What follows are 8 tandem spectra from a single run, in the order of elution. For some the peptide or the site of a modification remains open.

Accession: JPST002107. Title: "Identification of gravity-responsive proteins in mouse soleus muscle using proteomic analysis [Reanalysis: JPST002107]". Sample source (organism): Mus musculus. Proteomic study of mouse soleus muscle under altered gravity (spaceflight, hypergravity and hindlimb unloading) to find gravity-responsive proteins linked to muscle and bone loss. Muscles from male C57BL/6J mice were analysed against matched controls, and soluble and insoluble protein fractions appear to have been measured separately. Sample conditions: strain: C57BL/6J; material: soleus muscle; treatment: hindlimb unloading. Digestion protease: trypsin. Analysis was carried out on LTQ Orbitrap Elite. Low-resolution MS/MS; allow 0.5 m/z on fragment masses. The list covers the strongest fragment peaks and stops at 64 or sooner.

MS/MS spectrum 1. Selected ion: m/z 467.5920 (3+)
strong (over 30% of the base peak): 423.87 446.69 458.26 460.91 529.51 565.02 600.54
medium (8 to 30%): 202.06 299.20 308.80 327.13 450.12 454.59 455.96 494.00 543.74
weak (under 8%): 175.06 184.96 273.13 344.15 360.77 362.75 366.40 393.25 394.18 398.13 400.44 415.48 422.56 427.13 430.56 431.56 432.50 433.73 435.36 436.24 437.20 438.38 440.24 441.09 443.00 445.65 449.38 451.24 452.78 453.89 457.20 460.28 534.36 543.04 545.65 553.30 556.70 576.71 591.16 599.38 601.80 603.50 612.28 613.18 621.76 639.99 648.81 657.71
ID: SNAAAAALDK[Carbamidomethyl]KQR
Probability: 40%
Competing matches: SNAAAAALDKK[Carbamidomethyl]QR, probability 30%
Matched peaks (top candidate): 175.06 is y1, 308.80 is y4(2+), 458.26 is y7(2+), 494.00 is y8(2+), 529.51 is y9(2+), 565.02 is y10(2+), 600.54 is y11(2+), 202.06 is b2, 273.13 is b3, 344.15 is b4, 327.13 is b4-NH3 or b8-H2O(2+)

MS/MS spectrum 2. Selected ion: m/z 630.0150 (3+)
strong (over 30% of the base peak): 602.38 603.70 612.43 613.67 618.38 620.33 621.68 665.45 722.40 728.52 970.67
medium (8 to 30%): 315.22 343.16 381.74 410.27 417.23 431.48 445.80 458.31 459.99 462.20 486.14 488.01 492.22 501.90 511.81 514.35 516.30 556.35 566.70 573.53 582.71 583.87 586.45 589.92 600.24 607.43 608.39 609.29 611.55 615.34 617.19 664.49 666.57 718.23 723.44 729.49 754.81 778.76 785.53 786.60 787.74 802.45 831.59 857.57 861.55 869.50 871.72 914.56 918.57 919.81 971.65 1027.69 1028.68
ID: unidentified

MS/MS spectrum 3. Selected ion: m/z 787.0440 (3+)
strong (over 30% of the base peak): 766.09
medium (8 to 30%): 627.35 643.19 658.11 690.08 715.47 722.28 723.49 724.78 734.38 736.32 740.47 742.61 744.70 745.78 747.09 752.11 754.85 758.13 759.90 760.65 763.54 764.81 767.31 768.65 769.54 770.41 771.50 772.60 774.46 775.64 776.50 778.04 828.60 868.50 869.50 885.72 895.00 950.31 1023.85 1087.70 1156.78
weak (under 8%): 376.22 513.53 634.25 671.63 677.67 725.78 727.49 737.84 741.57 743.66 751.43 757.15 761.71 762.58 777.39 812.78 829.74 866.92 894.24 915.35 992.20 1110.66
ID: K[Carbamidomethyl]KM[Oxidation]EGDLNEMEIQLNHSNR
Probability: 30%
Competing matches: [Carbamidomethyl]-KKM[Oxidation]EGDLNEMEIQLNHSNR, probability 20%; KK[Carbamidomethyl]M[Oxidation]EGDLNEMEIQLNHSNR, probability 15%
Matched peaks (top candidate): 376.22 is y3, 627.35 is y5, 740.47 is y6, 868.50 is y7, 1110.66 is y9, 885.72 is y15(2+), 950.31 is y16(2+), 1023.85 is y17(2+), 1087.70 is y18(2+), 690.08 is b11(2+), 866.92 is b14(2+), 722.28 is y6-H2O, 741.57 is y6+i, 869.50 is y7+i

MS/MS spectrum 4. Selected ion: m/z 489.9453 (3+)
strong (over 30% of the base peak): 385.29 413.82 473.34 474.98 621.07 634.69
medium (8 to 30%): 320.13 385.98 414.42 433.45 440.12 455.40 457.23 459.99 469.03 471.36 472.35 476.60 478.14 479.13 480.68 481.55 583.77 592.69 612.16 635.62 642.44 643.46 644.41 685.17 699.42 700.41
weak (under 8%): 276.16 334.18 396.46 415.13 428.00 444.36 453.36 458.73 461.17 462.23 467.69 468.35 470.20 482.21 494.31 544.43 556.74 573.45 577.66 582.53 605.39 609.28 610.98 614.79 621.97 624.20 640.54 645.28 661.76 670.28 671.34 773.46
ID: VKE[Carbamidomethyl]VADFKVFTK
Probability: 35%
Competing matches: VK[Carbamidomethyl]EVADFKVFTK, probability 15%; [Carbamidomethyl]-VKEVADFKVFTK, probability 10%; VKEVAD[Carbamidomethyl]FKVFTK, probability 10%
Matched peaks (top candidate): 494.31 is y4, 385.29 is y6(2+), 621.07 is y10(2+), 685.17 is y11(2+), 457.23 is y11(3+), 699.42 is b6, 610.98 is b10(2+), 414.42 is b3 or y10(3+), 700.41 is b6+i

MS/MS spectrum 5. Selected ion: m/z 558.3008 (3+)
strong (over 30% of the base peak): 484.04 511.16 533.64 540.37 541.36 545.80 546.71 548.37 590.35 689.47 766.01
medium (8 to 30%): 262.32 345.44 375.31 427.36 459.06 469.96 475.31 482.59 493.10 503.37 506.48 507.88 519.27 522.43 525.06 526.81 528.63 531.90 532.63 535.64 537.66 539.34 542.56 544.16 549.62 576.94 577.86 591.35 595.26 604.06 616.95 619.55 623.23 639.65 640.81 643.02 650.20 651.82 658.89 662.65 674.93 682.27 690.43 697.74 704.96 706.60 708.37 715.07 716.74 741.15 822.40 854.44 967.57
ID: QLDE[Carbamidomethyl]KEALVSQLSR
Probability: 15%
Competing matches: QLDEK[Carbamidomethyl]EALVSQLSR, probability 15%; QLDEKE[Carbamidomethyl]ALVSQLSR, probability 10%
Matched peaks (top candidate): 262.32 is y2, 375.31 is y3, 503.37 is y4, 590.35 is y5, 689.47 is y6, 345.44 is y6(2+), 658.89 is y11(2+), 706.60 is b12(2+), 484.04 is b8-H2O(2+), 493.10 is b8(2+) or y9-H2O(2+), 591.35 is y5+i, 690.43 is y6+i

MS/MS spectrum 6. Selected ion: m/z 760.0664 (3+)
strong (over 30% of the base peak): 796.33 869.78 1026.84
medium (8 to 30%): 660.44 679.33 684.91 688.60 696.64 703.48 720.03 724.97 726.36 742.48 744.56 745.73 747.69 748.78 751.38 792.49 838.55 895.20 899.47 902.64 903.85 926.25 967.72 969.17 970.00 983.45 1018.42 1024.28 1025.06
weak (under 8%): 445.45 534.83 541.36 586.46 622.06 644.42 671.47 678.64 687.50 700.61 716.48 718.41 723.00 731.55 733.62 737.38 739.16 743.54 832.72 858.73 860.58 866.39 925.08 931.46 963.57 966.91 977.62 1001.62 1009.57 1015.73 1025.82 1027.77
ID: LLSNLFANYAGADAPADK[Carbamidomethyl]GKGK
Probability: 10%
Competing matches: LLSNLFANYAGADAPADKGK[Carbamidomethyl]GK, probability 10%; LLSNLFANYAGAD[Carbamidomethyl]APADKGKGK, probability 10%; LLSNLFANYAGADAPAD[Carbamidomethyl]KGKGK, probability 5%
Matched peaks (top candidate): 586.46 is y12(2+), 622.06 is y13(2+), 703.48 is y14(2+), 796.33 is y16(2+), 869.78 is y17(2+), 926.25 is y18(2+), 983.45 is y19(2+), 1026.84 is y20(2+), 684.91 is y20(3+), 541.36 is b5, 660.44 is a6, 742.48 is b7-NH3 or y7-H2O

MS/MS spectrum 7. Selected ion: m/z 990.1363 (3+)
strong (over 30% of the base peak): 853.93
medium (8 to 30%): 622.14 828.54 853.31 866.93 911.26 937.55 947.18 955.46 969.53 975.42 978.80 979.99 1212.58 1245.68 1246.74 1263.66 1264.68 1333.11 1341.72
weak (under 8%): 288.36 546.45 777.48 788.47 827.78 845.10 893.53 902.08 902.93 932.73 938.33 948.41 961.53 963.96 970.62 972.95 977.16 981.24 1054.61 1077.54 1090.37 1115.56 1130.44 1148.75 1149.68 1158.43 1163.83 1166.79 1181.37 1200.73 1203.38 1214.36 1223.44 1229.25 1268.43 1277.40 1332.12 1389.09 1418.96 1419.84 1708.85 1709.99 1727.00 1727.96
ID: ELEDRFASEAN[Deamidated]GYQDNIARLEEEIR
Probability: 40%
Matched peaks: 288.36 is y2, 546.45 is y4, 788.47 is y6, 622.14 is y10(2+), 853.31 is y14(2+), 911.26 is y15(2+), 1054.61 is y18(2+), 1163.83 is y20(2+), 828.54 is y21(3+), 1077.54 is b9, 1263.66 is b11, 902.08 is y15-H2O(2+), 937.55 is y16-H2O(2+), 1130.44 is b10-H2O, 1245.68 is b11-H2O, 1332.12 is b23-H2O(2+), 1246.74 is b11-H2O+i, 1264.68 is b11+i

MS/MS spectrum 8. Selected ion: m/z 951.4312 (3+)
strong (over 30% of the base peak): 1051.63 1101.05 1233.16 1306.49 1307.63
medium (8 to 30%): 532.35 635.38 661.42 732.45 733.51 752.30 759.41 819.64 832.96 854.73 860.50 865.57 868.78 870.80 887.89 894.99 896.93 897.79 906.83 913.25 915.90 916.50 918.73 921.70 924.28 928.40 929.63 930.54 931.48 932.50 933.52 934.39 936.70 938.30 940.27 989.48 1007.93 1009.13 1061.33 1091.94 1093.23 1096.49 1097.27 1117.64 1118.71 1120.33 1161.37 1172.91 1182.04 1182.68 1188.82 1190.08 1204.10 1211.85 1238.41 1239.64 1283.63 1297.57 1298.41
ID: [Carbamidomethyl]-AIM[Oxidation]TYVSC[Carbamidomethyl]FYHAFAGAEQAETAANR
Probability: 45%
Matched peaks: 532.35 is y5, 661.42 is y6, 732.45 is y7, 860.50 is y8, 989.48 is y9, 1117.64 is y11, 1188.82 is y12, 1182.04 is y21(2+), 1306.49 is y23(2+), 752.30 is b6, 759.41 is b12(2+), 832.96 is b13(2+), 868.78 is b14(2+), 896.93 is b15(2+), 932.50 is b16(2+), 1061.33 is b18(2+), 1096.49 is b19(2+), 1161.37 is b20(2+), 1211.85 is b21(2+), 635.38 is b5-H2O, 733.51 is y7+i, 1118.71 is y11+i